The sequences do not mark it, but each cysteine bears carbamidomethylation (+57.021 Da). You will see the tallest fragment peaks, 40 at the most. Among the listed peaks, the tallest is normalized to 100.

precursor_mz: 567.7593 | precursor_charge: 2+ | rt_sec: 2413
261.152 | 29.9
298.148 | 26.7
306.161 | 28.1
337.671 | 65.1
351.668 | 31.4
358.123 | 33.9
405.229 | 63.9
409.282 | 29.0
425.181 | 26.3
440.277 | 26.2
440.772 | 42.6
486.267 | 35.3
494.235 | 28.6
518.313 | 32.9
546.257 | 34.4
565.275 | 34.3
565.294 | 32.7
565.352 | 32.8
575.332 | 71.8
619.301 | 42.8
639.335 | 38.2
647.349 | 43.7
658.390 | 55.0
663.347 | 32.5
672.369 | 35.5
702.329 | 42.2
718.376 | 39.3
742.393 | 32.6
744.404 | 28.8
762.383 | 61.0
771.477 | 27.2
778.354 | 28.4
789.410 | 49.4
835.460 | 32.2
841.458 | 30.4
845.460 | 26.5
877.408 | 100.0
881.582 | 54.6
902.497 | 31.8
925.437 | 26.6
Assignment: [+42.0106]-SQDDEIVMR
Confidence in the match: 99%
Molecular formula: C45H75N13O19S
Monoisotopic mass: 1133.5023 Da
Precursor error: +1.5 ppm
Order taken from the database: S1-Q2, M8-R9
Peaks accounted for:
  306.161 y2
  405.229 y3
  518.313 y4
  647.349 y5
  762.383 y6
  877.408 y7
  494.235 y8-H2O++

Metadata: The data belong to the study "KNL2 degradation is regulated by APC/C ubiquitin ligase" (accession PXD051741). In terms of species, the sample is from Arabidopsis thaliana. Sample details: extract: IgG bead affinity purification, in-gel tryptic digest. Peptides were generated by digestion with trypsin. Data were collected on maXis.